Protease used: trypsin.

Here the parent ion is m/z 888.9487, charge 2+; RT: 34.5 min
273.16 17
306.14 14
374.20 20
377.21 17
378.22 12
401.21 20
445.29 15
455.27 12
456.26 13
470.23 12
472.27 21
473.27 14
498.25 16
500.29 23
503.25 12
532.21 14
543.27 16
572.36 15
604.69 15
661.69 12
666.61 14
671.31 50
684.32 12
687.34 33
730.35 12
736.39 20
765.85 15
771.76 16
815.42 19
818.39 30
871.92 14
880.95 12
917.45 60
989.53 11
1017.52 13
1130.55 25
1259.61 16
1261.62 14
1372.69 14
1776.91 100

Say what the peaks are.
671.31 = y5 | 818.39 = y6 | 917.45 = y7 | 1130.55 = y9 | 1259.61 = y10 | 1372.69 = y11 | 736.39 = y12++ | 815.42 = y14++ | 306.14 = b3 | 500.29 = b5-H2O | 1776.91 = precursor

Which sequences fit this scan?
FGTVLENVVFEEHTR [99%]

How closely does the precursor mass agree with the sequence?
The deviation from the calculated m/z of 888.9494 is -0.8 ppm.